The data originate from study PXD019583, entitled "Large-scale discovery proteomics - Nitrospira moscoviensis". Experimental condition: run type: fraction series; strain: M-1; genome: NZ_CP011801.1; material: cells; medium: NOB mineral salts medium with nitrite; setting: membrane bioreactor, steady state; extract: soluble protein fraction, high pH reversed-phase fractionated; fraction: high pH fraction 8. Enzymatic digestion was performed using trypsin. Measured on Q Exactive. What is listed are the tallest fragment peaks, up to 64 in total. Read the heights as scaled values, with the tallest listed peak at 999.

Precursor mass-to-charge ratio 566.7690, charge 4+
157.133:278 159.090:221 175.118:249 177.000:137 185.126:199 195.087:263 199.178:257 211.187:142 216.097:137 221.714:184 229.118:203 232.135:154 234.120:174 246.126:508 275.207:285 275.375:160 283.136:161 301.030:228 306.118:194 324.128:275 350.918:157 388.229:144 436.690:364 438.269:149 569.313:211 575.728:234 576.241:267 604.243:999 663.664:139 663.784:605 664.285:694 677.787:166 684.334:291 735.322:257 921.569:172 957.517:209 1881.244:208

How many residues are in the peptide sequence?
Number of residues: 18.

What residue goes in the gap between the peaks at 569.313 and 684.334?
That is a gap of 115.021, so it matches aspartate (D) (residue mass 115.027).

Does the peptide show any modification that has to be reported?
Modifications to report: none.

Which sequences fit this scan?
HGEPWQHYDGFILDMYKK (confidence 99%)

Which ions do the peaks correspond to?
604.24 → b10++
436.69 → b7++
684.33 → y5
275.21 → y2
324.13 → b3
195.09 → b2
735.32 → b6
575.73 → b9++
159.09 → immonium W
569.31 → y4
229.12 → int(LD)
306.12 → b3-H2O
677.79 → b11++
438.27 → y3

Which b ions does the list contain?
b2, b3, b6, b7, b9, b10 and b11.

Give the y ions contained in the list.
y2, y3, y4 and y5.

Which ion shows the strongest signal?
m/z 604.243 is assigned as b10++, that is, the first 10 residues (HGEPWQHYDG), charge 2+.

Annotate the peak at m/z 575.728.
The signal at m/z 575.728 corresponds to b9++, namely the first 9 residues (HGEPWQHYD), charge 2+.